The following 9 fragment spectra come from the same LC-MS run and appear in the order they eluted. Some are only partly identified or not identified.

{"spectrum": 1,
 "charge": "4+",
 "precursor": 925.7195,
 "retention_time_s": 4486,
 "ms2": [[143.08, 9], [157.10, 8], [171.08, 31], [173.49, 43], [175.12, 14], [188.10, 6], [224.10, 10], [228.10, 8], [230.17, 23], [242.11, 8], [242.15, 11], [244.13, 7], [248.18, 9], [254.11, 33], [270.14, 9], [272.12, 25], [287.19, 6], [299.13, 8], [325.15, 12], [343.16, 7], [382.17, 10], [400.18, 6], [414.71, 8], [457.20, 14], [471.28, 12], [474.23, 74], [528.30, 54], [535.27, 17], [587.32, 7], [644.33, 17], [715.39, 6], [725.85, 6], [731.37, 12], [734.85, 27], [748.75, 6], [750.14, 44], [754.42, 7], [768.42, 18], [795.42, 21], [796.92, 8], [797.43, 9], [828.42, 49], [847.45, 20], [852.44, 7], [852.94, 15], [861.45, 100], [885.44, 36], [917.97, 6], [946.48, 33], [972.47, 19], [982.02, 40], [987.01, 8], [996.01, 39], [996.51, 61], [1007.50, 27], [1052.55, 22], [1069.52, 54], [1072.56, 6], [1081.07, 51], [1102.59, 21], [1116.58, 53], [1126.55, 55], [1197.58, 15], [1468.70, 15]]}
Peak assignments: 143.08 int P[+15.9949]G-CO; 157.10 int GV; 171.08 int P[+15.9949]G; 175.12 y1; 224.10 int PSG-H2O; 230.17 whole tag; 242.11 int PSG; 242.15 int LGA; 254.11 int P[+15.9949]GT-H2O; 270.14 int P[+15.9949]GV; 272.12 int P[+15.9949]GT; 287.19 b1; 299.13 int GAP[+15.9949]G; 325.15 int GPP[+15.9949]G; 343.16 int AP[+15.9949]GT; 400.18 int P[+15.9949]GTAG; 414.71 y8++; 457.20 y4-NH3; 471.28 b3; 474.23 y4; 528.30 b4; 535.27 y11++; 587.32 y5; 644.33 y6; 725.85 y16-H2O++; 731.37 y7; 734.85 y16++; 768.42 b12++; 795.42 b7; 796.92 b13++; 797.43 b13++ 13C; 828.42 y8; 852.44 b14-H2O++; 852.94 b14-NH3++; 861.45 b14++; 885.44 y9; 917.97 b15++; 946.48 b16++; 972.47 y10; 987.01 b17-H2O++; 996.01 b17++; 996.51 b17++ 13C; 1007.50 b9; 1052.55 b18++; 1069.52 y11; 1072.56 b19-NH3++; 1081.07 b19++; 1116.58 b20++; 1126.55 y12; 1197.58 y13; 1468.70 y16
Assignment: [+229.1629]-GPSGPP[+15.9949]GPDGNK[+229.1629]GEP[+15.9949]GVLGAP[+15.9949]GTAGPSGPSGLP[+15.9949]GER 0.70; alternatively none of these 0.30

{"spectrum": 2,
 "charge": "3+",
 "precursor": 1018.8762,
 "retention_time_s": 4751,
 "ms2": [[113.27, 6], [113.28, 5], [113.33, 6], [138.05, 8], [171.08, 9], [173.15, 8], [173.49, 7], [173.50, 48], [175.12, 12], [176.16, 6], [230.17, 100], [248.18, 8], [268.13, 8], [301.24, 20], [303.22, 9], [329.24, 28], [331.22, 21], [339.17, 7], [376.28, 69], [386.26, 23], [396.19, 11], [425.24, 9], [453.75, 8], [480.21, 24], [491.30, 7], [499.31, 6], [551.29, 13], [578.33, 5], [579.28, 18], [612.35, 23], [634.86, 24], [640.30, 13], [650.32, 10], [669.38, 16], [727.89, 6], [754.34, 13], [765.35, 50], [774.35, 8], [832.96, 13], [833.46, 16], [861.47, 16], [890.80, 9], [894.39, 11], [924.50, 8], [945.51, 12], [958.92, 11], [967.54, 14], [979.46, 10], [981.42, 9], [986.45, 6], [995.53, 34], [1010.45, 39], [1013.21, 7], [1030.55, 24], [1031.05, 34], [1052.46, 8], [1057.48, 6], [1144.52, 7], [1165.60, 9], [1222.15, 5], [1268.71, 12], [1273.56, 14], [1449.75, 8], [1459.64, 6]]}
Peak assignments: 175.12 y1; 230.17 whole tag; 268.13 int P[+15.9949]GP; 301.24 a1; 329.24 b1; 339.17 int AP[+15.9949]GP; 386.26 b2; 396.19 int P[+15.9949]GPAG; 499.31 b3; 578.33 y9++; 634.86 y10++; 669.38 b5; 727.89 y12++; 832.96 y14++; 833.46 y14++ 13C; 861.47 y15++; 924.50 b8; 945.51 y17++; 967.54 a9; 995.53 b9; 1013.21 prec-NH3+++; 1030.55 y19++; 1031.05 y19++ 13C; 1165.60 b11; 1222.15 b22++; 1268.71 y10
Assignment: [+229.1629]-VGP[+15.9949]P[+15.9949]GPTGAP[+15.9949]GPAGPLGEP[+15.9949]GK[+229.1629]EGPP[+15.9949]GLR 0.70; alternatively none of these 0.30

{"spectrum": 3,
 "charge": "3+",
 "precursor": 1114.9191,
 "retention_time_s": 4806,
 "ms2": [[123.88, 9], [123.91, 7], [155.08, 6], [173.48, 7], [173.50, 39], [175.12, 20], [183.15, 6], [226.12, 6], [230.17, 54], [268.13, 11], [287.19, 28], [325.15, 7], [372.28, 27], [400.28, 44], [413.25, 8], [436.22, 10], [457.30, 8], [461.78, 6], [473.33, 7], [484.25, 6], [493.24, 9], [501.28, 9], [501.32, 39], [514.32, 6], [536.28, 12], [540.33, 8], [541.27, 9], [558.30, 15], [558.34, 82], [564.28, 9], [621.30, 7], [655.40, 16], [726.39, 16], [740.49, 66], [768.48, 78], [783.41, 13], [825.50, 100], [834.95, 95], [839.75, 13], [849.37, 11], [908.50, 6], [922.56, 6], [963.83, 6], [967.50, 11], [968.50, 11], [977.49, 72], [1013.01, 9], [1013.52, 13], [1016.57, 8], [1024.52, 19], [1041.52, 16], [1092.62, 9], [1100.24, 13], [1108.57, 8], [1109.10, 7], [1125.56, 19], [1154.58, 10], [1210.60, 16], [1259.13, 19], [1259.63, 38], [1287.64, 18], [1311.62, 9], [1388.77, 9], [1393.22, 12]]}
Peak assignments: 230.17 whole tag; 287.19 b1; 461.78 y8-NH3++; 473.33 y2; 740.49 y5; 922.56 y8-NH3; 1108.57 prec-H2O+++
Assignment: [+229.1629]-GDAGAPGAPGSQGAPGLQGMPGERGAAGLPGPK[+229.1629] as its M+1 isotope 0.45; alternatively [+229.1629]-GIRTQVTAADLFHAAVISREM[+15.9949]LADLEGGR 0.05; alternatively none of these 0.50

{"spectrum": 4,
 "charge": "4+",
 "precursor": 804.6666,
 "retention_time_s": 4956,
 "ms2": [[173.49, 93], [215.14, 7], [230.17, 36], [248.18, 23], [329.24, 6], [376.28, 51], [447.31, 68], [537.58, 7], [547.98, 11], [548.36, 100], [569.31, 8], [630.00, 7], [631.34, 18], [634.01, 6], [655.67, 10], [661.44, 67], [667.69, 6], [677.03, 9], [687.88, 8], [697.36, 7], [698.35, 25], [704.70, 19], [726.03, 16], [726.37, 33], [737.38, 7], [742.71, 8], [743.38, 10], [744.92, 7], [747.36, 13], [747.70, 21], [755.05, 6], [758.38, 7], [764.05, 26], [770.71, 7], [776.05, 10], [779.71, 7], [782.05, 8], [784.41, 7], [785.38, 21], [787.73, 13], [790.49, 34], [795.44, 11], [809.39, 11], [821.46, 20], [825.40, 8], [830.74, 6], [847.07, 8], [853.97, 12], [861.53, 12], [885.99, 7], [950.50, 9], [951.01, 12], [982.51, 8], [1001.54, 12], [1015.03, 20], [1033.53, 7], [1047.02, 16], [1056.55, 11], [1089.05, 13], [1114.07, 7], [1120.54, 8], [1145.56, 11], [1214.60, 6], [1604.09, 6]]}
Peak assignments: 230.17 whole tag; 329.24 b1; 376.28 y1; 447.31 y2; 548.36 y3; 661.44 y4; 790.49 y5; 861.53 y6
Assignment: [+229.1629]-VK[+229.1629]EM[+15.9949]TERLEEEEEMN[+0.9840]AELTAK[+229.1629] as its M+2 isotope 0.85; alternatively none of these 0.15

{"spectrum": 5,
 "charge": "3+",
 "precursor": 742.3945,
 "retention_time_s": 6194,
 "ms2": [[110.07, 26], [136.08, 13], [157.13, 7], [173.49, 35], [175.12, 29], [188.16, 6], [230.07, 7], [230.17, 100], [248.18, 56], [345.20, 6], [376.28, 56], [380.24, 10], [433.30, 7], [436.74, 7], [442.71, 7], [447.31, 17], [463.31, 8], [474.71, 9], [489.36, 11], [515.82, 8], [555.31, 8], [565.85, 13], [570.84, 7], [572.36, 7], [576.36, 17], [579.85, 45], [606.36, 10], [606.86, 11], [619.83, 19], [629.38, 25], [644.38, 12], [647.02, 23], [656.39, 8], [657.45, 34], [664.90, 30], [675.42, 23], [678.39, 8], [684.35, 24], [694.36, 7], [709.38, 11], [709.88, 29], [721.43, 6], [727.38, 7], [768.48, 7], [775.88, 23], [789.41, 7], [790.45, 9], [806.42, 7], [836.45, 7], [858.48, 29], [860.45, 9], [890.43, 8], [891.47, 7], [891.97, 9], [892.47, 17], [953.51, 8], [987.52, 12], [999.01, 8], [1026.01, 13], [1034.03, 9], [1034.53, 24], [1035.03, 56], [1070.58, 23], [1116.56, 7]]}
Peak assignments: 136.08 imm Y; 230.17 whole tag; 376.28 y1; 447.31 y2; 555.31 y7++; 576.36 y3; 619.83 y8++; 644.38 b3; 675.42 y4; 684.35 y9++; 775.88 b10++; 790.45 y5; 858.48 b5; 891.47 y12++; 891.97 y12++ 13C; 892.47 y12++ 13C2; 953.51 y6; 987.52 b6; 1116.56 b7
Assignment: [+229.1629]-VDK[+72.0211]VDEERYDVEAK[+229.1629] 0.75; alternatively none of these 0.25

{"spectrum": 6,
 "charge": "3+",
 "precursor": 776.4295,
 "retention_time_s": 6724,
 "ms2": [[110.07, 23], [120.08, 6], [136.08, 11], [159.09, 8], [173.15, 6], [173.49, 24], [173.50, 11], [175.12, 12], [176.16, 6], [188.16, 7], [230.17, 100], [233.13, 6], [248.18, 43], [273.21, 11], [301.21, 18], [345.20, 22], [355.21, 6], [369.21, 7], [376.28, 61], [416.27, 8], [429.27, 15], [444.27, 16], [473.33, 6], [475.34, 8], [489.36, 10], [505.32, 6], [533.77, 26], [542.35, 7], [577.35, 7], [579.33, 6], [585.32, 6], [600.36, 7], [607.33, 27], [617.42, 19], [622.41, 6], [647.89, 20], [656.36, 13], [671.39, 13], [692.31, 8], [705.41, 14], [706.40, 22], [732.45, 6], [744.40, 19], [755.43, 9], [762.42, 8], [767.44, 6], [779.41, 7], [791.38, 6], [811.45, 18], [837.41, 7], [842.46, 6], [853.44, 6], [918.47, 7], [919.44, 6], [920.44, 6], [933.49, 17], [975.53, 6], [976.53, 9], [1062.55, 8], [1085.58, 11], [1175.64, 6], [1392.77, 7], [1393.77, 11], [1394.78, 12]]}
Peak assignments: 120.08 imm F; 136.08 imm Y; 230.17 whole tag; 345.20 b1; 376.28 y1; 416.27 a2; 444.27 b2; 475.34 y2; 579.33 a3; 607.33 b3; 622.41 y3; 647.89 y6++; 705.41 y7++; 706.40 b4; 811.45 y9++; 853.44 b10++; 918.47 b6; 1392.77 y7-NH3; 1393.77 y7-NH3 13C; 1394.78 y7-NH3 13C2
Assignment: [+229.1629]-DVYVPDDK[+229.1629]EE[+57.0215]FVK[+229.1629] 0.40; alternatively [+229.1629]-DVYVPDDK[+229.1629]E[+57.0215]EFVK[+229.1629] 0.35; alternatively none of these 0.25

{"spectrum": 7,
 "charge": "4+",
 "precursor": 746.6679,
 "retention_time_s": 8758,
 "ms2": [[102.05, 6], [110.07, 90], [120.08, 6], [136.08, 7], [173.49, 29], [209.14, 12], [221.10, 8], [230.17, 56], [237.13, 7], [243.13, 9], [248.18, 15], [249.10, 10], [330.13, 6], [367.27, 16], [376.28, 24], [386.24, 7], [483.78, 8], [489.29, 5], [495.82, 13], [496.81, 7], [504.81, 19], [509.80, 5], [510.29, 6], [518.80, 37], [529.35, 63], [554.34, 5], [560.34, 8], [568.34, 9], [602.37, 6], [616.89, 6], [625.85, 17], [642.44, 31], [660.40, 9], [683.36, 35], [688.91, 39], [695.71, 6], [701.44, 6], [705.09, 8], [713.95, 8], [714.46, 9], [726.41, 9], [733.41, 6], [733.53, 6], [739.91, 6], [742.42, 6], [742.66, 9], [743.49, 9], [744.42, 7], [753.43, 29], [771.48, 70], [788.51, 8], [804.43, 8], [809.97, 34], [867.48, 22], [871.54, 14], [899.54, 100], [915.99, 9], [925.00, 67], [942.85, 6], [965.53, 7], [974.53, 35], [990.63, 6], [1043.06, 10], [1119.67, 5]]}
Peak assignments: 102.05 imm E; 110.07 imm H; 209.14 int HV-CO; 230.17 whole tag; 237.13 int HV; 243.13 int LE; 330.13 int VDD; 367.27 y2++; 376.28 y1; 386.24 b4++; 495.82 y4++; 509.80 b6-H2O++; 510.29 b6-NH3++; 518.80 b6++; 529.35 b2; 560.34 y5++; 568.34 b7++; 616.89 y6++; 625.85 b8++; 642.44 b3; 660.40 y7++; 683.36 b9++; 688.91 y8++; 695.71 y14+++; 733.53 y2; 739.91 b10++; 742.42 prec-NH3++++; 742.66 prec-NH3++++ 13C; 743.49 a4; 744.42 y9-H2O++; 753.43 y9++; 771.48 b4; 804.43 b11++; 809.97 y10++; 867.48 y11++; 871.54 a5; 899.54 b5; 915.99 y12-H2O++; 925.00 y12++; 965.53 y13-H2O++; 974.53 y13++; 990.63 y4; 1043.06 y14++; 1119.67 y5
Assignment: [+229.1629]-VK[+72.0211]LEQHVDDLEGSLEQEK[+229.1629]K[+229.1629] 0.75; alternatively none of these 0.25

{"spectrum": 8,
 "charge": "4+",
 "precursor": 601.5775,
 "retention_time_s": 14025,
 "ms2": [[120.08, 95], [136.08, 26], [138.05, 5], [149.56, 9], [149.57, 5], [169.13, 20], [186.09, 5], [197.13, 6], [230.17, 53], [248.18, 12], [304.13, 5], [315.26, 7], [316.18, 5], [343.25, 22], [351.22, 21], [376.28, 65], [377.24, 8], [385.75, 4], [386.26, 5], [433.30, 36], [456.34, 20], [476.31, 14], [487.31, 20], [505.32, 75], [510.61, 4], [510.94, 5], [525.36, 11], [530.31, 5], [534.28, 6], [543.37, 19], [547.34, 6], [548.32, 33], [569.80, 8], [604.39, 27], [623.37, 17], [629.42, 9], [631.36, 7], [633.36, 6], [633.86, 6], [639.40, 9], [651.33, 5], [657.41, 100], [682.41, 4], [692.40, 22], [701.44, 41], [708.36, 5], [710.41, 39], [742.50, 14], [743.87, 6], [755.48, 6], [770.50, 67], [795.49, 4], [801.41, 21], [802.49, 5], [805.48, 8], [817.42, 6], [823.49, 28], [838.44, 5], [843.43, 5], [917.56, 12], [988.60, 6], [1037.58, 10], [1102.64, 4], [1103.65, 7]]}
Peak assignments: 120.08 imm F; 136.08 imm Y; 169.13 int PV-CO; 186.09 int AN; 197.13 int PV; 230.17 whole tag; 315.26 a1; 343.25 b1; 351.22 y4++; 376.28 y1; 456.34 b2; 487.31 y2-H2O; 505.32 y2; 525.36 b3-H2O; 534.28 y8++; 543.37 b3; 569.80 y9++; 604.39 y3; 629.42 a4; 639.40 b4-H2O; 651.33 y10++; 657.41 b4; 701.44 y4; 742.50 a5; 743.87 y12++; 770.50 b5; 802.49 y5; 917.56 b6; 988.60 b7; 1102.64 b8
Assignment: [+229.1629]-LLSNLFANYAGADTPVEK[+229.1629] and a sodium ion in place of a proton (+21.982 Da), position not fixed by the fragments 0.90

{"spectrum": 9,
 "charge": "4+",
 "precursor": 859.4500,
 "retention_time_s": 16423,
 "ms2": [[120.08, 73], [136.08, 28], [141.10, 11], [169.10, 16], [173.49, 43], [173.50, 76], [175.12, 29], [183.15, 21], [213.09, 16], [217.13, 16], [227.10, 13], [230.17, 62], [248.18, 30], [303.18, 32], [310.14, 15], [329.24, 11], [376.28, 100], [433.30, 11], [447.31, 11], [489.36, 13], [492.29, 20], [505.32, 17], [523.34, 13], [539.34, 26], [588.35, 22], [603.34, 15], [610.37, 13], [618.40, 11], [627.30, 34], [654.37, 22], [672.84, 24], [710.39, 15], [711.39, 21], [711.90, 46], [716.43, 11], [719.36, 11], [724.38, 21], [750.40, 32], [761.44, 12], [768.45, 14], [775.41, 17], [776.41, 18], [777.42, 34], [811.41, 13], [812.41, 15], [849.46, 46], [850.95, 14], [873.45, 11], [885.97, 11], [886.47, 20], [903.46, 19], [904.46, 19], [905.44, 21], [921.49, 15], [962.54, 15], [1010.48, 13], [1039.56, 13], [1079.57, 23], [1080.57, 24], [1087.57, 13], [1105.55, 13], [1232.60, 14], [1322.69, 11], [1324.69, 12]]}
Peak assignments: 120.08 imm F; 136.08 imm Y; 230.17 whole tag; 376.28 y1; 523.34 y2; 610.37 y3; 711.39 y12++; 711.90 y12++ 13C; 719.36 b4; 768.45 y5; 1010.48 b6
Assignment: [+229.1629]-ENM[+15.9949]VYQFQVAAMNIAGLGEPSAVSASFK[+229.1629] as its M+1 isotope 0.70; alternatively none of these 0.30

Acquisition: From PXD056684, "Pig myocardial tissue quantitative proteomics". organism=Sus scrofa domesticus. Conditions of this sample: strain: Large White; material: myocardial tissue. Enzymatic digestion was performed using trypsin. Mass spectrometer Orbitrap Fusion, fragmentation HCD.